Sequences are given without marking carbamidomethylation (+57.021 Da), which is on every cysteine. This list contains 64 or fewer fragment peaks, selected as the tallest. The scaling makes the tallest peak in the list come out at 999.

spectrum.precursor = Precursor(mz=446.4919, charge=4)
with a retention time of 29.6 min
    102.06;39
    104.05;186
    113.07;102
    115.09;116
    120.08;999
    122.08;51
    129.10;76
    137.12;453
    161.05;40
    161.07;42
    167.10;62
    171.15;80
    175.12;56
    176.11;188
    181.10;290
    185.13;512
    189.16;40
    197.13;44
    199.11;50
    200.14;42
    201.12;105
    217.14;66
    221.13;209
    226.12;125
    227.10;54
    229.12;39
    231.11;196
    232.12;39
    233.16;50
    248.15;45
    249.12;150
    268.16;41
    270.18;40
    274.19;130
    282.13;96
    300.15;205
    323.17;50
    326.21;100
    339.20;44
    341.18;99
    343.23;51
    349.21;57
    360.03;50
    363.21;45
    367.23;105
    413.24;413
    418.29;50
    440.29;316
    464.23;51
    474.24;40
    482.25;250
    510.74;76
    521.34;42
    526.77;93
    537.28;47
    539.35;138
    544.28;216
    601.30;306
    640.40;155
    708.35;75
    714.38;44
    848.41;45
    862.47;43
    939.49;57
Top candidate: K[Label:13C(6)15N(2)]MVDPEK[Label:13C(6)15N(2)]PQLGMIDR[Label:13C(6)15N(4)] (prob. 0.99)
Mods: a heavy SILAC label on K1, a heavy SILAC label on K7 and a heavy SILAC label on R15 | Formula: C57[13C]18H129N13[15N]8O23S2 | Theoretical neutral mass: 1781.9378 Da | Bonds covered: 11 of 14 | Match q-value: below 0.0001
Fragment annotation: 185.13 = y1, 413.24 = y3, 601.30 = y5, 482.25 = b4, 544.28 = y4, 300.15 = y2, 104.05 = imm M, 367.23 = b3, 526.77 = b9-NH3(2+), 708.35 = b6, 939.49 = y8, 349.21 = b3-H2O, 363.21 = internal PEK[Label:13C(6)15N(2)], 714.38 = y6, 339.20 = internal PQL, 268.16 = b2, 102.06 = imm E

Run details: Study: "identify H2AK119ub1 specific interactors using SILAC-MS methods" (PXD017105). The material is from Homo sapiens. Conditions of this sample: strain: HEK293T; material: nuclear extract pull-down; extract: mononucleosome pull-down, in-gel digest; bait: H2AK119ub1 mononucleosome and unmodified H2A mononucleosome mixed. The protease here was trypsin. Peptides were fragmented with HCD and the spectra were recorded on Q Exactive.